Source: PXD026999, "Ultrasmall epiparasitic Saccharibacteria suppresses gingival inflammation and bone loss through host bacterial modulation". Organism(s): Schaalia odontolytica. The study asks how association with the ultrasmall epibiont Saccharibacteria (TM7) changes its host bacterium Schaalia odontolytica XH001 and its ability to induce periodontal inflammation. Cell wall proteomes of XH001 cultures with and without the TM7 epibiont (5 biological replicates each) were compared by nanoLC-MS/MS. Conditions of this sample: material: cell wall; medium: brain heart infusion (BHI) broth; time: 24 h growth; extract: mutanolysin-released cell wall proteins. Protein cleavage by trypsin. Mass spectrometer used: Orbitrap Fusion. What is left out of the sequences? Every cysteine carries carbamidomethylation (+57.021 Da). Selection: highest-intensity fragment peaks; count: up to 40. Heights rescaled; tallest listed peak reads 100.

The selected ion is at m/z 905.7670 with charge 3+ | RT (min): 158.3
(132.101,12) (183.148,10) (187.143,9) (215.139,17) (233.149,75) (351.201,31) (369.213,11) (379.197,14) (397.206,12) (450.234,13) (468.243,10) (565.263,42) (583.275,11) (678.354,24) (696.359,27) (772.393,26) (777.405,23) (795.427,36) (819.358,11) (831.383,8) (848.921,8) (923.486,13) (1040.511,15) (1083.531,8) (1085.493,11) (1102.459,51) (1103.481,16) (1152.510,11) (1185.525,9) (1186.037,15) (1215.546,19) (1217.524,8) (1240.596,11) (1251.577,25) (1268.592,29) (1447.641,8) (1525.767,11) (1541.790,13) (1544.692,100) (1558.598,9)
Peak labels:
mz,ion
132.10,y1
215.14,y2-18
233.15,y2
369.21,a4
379.20,b4-18
397.21,b4
450.23,b5-18
468.24,b5
565.26,b6-18
583.28,b6
678.35,b7-18
696.36,b7
777.41,b8-18
795.43,b8
923.49,b9
1185.53,b23^2
1186.04,b23^2 M+1
1240.60,a12
1251.58,b12-17
1268.59,b12
1544.69,y15-18
Peptide: EGPIADLVQTEDPDATKDNTSGDITL, fairly confident, 90%
Formula: C113H183N29O48
Bonds covered: 10 of 25
Precursor neutral mass: 2714.279 Da
Peptide ends: one end was not made by the enzyme
Residues the ladder does not order: E1-I4, T10-D12, P13-D23